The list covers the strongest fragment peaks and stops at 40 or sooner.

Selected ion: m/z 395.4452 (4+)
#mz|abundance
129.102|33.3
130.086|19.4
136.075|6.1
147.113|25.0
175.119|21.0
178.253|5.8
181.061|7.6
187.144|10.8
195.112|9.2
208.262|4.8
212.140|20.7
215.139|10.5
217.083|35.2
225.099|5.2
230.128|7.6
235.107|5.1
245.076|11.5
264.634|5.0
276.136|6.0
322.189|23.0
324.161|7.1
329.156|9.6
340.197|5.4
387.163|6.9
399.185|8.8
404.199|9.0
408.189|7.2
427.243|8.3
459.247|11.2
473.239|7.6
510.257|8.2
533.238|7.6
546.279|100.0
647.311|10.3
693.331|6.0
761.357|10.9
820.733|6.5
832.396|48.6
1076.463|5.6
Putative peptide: KM(+15.99)QETLANHDFTK, 0.99
Precursor error: +0.6 ppm; Share of listed intensity explained: 42%; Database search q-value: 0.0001
Explained peaks:
  832.40 y7
  129.10 y1-18
  147.11 y1
  212.14 b2-64
  130.09 y1-17
  761.36 y6
  647.31 y5
  404.20 b3
  510.26 y4
  473.24 y8(2+)
  533.24 b4
  408.19 y7-17(2+)
  324.16 y5(2+)
  387.16 b3-17
  276.14 b2
  340.20 b3-64

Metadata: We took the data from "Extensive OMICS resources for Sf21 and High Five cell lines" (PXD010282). The study covers Spodoptera frugiperda and Trichoplusia ni. Recorded for this sample: strain: High Five; material: cells; extract: tryptic peptides, high pH reversed-phase prefractionated; method: MaxQuant Andromeda peak list, HCD FTMS. Digest: trypsin. Fragment m/z values are singly charged equivalents where a charge could be assigned, and as recorded otherwise.